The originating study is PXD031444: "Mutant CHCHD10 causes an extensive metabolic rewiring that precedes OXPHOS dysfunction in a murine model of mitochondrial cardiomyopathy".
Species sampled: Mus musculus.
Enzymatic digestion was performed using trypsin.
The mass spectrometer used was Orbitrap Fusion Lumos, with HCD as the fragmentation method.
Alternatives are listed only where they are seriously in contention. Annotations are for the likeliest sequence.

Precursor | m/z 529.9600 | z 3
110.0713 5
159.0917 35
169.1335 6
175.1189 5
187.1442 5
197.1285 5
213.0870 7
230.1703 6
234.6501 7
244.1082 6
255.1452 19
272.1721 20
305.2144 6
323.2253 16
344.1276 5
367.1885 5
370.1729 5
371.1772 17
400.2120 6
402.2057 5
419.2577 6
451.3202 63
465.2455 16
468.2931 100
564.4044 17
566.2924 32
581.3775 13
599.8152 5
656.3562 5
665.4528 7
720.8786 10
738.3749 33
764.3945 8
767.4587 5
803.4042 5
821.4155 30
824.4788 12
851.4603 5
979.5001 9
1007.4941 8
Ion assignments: 159.0917: imm W, 169.1335: internal PV-CO, 175.1189: y1, 197.1285: internal PV, 234.6501: y4^2+, 244.1082: internal GW, 255.1452: y2-NH3, 272.1721: y2, 305.2144: cleaved tag, 465.2455: b1, 468.2931: y4, 566.2924: b2, 581.3775: y5, 764.3945: b4, 767.4587: y6, 803.4042: b5-H2O, 821.4155: b5, 824.4788: y7, 979.5001: a6, 1007.4941: b6
Proposed sequence: [TMTpro]-C[Carbamidomethyl]TPTGWIPVPR
Confidence: secure, 99%
Could also be: none
Theoretical neutral mass: 1586.8564 Da
Bond coverage: 8 of 10
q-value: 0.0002
Precursor neutral mass: 1586.858 Da
Stretches of unproven order: P3-T4, P8-V9